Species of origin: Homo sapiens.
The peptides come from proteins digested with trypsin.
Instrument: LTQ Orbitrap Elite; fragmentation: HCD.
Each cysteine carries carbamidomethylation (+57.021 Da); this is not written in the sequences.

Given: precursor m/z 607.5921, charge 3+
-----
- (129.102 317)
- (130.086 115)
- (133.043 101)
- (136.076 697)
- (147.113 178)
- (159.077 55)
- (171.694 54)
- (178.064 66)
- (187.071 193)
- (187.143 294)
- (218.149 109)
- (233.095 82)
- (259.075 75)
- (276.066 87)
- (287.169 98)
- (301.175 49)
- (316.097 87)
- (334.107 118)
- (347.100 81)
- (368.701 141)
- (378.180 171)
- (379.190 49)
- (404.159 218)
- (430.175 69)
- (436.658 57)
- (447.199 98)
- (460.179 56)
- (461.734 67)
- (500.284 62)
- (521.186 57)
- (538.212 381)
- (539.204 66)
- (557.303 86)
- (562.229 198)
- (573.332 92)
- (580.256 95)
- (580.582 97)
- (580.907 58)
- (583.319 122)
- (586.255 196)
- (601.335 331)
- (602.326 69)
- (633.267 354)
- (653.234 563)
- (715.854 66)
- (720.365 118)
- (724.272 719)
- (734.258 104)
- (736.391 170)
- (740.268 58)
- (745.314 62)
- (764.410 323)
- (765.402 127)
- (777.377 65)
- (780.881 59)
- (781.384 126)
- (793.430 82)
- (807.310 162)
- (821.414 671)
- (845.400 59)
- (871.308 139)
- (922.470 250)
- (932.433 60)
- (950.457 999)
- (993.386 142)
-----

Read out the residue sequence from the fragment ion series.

The precursor at m/z 607.5921, charge 3+, has a neutral mass of 1819.754 Da.

y ladder as read from the C-terminus, with water plus a proton (19.018) as the base:
y1 147.113: +128.095 = K
y2 218.149: +71.036 = A
y3 378.180: +160.031 = C(+57.02)
y4 538.212: +160.032 = C(+57.02)
y5 653.234: +115.022 = D
y6 724.272: +71.038 = A
y7 871.308: +147.036 = M(+15.99)
The gap from the last y ion to the whole peptide (MH+) is 949.45, which corresponds to a gap of unknown composition

Here is the b series, read from the N-terminus and starting from a proton (1.007):
b? 500.284: +499.277 = a gap of unknown composition
b? 601.335: +101.051 = T
b? 821.414: +220.079 = possibly G + Y (order not shown)
b? 950.457: +129.043 = E

That gives (499.277 Da)T(220.079 Da)EM[Oxidation]ADCCAK; these steps do not settle the rest.

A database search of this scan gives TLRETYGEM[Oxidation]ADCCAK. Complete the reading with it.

499.277 = TLRE (calculated 499.275)
220.079 = YG (calculated 220.085)
Whole peptide: calculated 1819.754 Da, measured 1819.754.

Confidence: near certain, 99%
Identified fragments: y(1)-H2O = 129.102, y(1)-NH3 = 130.086, immonium C(cam) = 133.043, immonium Y = 136.076, y(1) = 147.113, int(GE-CO) = 159.077, int(GE) = 187.071, a(2) = 187.143, y(2) = 218.149, int(DC) = 276.066, b(5)(2+) = 301.175, int(GEM[Oxidation]-H2O) = 316.097, int(GEM[Oxidation]) = 334.107, int(ADC) = 347.100, y(3) = 378.180, b(4) = 500.284, y(4)-NH3 = 521.186, y(4) = 538.212, a(5) = 573.332, b(5)-H2O = 583.319, parent-CH4SO(3+) = 586.255, b(5) = 601.335, b(11)-H2O(2+) = 633.267, y(5) = 653.234, y(6) = 724.272, y(7)-CH4SO = 807.310, b(7) = 821.414, y(7) = 871.308, b(8)-H2O = 932.433, b(8) = 950.457